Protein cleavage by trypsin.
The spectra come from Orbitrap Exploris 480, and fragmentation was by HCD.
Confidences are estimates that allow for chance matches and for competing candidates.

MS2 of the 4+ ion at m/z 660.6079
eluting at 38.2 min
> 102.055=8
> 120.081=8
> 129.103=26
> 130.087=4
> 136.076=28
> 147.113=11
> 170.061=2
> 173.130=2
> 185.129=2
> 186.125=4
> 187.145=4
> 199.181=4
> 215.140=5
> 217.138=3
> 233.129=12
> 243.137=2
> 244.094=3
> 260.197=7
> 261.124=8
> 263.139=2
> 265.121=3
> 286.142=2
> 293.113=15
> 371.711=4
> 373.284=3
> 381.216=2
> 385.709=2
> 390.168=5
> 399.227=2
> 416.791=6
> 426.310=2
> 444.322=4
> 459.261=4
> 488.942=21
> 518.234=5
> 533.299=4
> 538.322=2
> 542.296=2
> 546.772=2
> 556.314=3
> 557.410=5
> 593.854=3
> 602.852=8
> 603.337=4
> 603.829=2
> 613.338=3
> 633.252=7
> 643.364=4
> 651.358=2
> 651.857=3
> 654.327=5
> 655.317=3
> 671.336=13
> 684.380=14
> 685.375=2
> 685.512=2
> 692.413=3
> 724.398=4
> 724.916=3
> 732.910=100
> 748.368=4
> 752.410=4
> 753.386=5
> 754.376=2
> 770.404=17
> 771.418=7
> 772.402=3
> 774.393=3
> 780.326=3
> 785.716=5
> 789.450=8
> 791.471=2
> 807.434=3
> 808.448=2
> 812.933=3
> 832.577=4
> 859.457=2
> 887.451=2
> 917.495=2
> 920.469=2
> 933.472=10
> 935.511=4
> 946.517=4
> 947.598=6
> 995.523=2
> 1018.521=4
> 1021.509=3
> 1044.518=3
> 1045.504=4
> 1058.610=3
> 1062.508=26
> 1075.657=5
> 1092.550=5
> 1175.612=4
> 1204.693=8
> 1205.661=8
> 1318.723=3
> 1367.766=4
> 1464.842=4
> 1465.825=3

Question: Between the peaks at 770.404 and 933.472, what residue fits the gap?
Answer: Delta = 163.068; match: tyrosine (Y) (residue mass 163.063).

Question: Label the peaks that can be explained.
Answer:
- y1, 147.113
- y2, 260.197
- y3, 373.284
- y3 2+, 187.145
- y4, 444.322
- y5, 557.410
- y7, 832.577
- y7 2+, 416.791
- y8, 947.598
- y9, 1075.657
- y9 2+, 538.322
- y10, 1204.693
- y10 2+, 602.852
- y11, 1367.766
- y11 2+, 684.380
- y12 2+, 732.910
- y12 3+, 488.942
- y13 2+, 789.450
- y15 2+, 935.511
- b2, 186.125
- b5, 542.296
- b6, 671.336
- b7, 770.404
- b7 2+, 385.709
- b8, 933.472
- b9, 1062.508
- b10, 1175.612
- y1-H2O, 129.103
- y1-NH3, 130.087
- y4-H2O, 426.310
- y9-NH3, 1058.610
- y10-H2O 2+, 593.854
- y12-NH3 2+, 724.398
- b5-NH3 2+, 263.139
- b7-NH3, 753.386
- b9-H2O, 1044.518
- b9-NH3, 1045.504
- int. IA, 185.129
- int. LE-CO, 215.140
- int. PY-CO, 233.129
- int. LE, 243.137
- int. EN, 244.094
- int. PY, 261.124
- int. YE-CO, 265.121
- int. YE, 293.113
- int. PYE, 390.168
- int. PYEQD, 633.252
- int. PYEQDF, 780.326
- imm E, 102.055
- imm F, 120.081
- imm Y, 136.076

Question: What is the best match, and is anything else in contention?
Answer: GKLENEVYEIPYEQDFKIALLK - 99%